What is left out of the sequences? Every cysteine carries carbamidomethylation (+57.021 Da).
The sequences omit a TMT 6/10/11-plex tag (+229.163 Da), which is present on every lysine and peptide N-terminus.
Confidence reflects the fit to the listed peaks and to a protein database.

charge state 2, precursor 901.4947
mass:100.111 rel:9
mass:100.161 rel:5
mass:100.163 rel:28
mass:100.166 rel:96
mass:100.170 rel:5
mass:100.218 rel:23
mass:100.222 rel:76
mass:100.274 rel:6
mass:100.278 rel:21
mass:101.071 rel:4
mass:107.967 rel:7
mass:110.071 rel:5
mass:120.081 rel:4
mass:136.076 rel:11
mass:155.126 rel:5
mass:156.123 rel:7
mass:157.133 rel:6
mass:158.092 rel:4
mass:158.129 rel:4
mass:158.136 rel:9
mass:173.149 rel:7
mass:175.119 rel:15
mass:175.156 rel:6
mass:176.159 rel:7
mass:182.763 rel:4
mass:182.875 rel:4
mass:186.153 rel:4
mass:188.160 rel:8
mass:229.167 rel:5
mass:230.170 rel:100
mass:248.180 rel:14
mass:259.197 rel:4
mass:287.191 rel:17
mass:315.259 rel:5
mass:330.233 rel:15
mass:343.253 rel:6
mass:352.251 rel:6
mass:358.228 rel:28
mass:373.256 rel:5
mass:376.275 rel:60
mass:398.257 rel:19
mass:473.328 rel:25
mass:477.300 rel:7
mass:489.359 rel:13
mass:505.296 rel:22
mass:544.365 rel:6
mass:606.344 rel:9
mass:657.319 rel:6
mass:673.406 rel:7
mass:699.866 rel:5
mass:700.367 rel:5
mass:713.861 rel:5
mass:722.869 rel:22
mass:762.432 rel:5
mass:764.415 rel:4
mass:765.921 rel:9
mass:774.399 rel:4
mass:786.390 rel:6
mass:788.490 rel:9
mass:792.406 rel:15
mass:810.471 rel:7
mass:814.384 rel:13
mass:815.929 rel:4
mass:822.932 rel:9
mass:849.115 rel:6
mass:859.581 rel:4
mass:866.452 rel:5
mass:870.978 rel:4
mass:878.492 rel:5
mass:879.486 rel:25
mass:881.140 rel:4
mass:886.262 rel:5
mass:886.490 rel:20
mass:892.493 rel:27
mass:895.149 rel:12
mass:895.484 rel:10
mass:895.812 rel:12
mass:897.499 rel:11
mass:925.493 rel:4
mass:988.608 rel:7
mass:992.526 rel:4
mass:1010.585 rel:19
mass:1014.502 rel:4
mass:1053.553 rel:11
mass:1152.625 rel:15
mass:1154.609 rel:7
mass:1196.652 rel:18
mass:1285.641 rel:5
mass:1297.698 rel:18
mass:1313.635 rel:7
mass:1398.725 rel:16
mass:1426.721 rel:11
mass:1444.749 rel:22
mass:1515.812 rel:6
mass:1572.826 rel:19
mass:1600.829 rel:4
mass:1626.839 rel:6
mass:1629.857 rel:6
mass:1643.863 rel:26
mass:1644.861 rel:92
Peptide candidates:
  GAFTGEISPAMIK with a sodium ion in place of a proton (+21.982 Da); the site is not settled, 90%
From protein: Triosephosphate isomerase (E2IQA7) | Residues: 72-84
What each peak is: 376.275 -> y1, 489.359 -> y2, 788.490 -> y5, 988.608 -> y7, 1196.652 -> y9, 1297.698 -> y10, 1515.812 -> y12, 287.191 -> b1, 358.228 -> b2, 505.296 -> b3, 606.344 -> b4, 814.384 -> b6, 1014.502 -> b8, 1313.635 -> b11, 1426.721 -> b12, 259.197 -> a1, 330.233 -> a2, 477.300 -> a3, 786.390 -> a6, 1285.641 -> a11, 1398.725 -> a12, 892.493 -> parent-H2O++, 120.081 -> Imm-F, 230.170 -> intact tag

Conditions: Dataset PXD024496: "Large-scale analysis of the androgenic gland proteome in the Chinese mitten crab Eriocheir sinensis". Species: Eriocheir sinensis. Proteome profiling of the androgenic gland of the Chinese mitten crab, part of a genome project that combined multiple omics to study sexual development. Androgenic gland samples from three crabs were analysed with no experimental groups. Recorded for this sample: material: androgenic gland. Digest: trypsin. Spectra were acquired by HCD fragmentation; the instrument was Q Exactive HF.